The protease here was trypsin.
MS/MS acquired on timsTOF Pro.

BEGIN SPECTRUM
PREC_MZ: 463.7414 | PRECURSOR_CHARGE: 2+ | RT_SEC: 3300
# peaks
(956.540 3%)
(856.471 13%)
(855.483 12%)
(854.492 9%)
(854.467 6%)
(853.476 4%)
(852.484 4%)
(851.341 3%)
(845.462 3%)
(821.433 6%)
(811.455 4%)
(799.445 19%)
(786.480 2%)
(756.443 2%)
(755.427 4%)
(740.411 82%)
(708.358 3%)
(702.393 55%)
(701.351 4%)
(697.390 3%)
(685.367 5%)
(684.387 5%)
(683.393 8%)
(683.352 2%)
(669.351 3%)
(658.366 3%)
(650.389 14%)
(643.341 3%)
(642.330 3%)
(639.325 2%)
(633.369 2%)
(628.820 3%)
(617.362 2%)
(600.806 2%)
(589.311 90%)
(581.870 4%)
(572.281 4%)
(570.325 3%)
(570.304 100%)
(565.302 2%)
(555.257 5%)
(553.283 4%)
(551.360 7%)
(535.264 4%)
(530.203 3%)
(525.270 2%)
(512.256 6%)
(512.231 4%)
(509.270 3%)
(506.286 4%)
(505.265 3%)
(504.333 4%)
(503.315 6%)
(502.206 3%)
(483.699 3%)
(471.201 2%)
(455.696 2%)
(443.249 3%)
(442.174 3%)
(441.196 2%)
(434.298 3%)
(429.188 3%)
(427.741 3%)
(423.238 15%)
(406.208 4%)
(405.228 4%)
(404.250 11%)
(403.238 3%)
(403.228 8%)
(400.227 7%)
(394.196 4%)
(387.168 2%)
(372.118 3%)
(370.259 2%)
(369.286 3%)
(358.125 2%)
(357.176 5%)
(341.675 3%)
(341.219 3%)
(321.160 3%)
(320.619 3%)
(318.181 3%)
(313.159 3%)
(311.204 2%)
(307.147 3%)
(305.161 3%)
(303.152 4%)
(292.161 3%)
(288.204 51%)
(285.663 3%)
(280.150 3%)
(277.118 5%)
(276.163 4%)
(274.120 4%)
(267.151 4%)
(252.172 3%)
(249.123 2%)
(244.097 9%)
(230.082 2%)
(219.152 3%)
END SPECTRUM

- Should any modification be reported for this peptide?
  No.

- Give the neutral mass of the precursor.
  925.468 Da, calculated as (m/z − 1.00728) × 2.

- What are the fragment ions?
  y2 276.163; y3 423.238; y4 570.304; y5 683.393; y6 740.411; y7 811.455; b3 244.097; b4 357.176; y3-H2O 405.228; y3-NH3 406.208; y4-NH3 553.283; internal GIF 318.181

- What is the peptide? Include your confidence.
  DAGIFFTR (99%)

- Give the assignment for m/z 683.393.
  The m/z 683.393 peak is y5, meaning the last 5 residues (IFFTR), charge 1+.

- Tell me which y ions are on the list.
  y2, y3, y4, y5, y6 and y7.